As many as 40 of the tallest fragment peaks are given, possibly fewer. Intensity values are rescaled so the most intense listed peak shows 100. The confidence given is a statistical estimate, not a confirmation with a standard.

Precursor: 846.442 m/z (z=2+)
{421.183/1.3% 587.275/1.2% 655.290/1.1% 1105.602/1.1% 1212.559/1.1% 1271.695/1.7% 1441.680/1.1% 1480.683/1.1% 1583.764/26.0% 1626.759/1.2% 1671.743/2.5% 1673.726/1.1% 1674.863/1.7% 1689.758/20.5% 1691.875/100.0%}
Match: PGHEPLK(hib)FLPDEAR
ID confidence: uncertain, 40%
Ions assigned: 421.183 b4; 587.275 y5; 1105.602 b9; 1271.695 y10; 1691.875 precursor

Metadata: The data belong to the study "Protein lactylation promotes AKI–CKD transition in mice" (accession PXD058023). The specimen is from Mus musculus. Enzyme used for proteolysis: trypsin. Instrument | timsTOF Pro. Processing: isotope clusters collapsed and converted to charge 1; other peaks left as measured.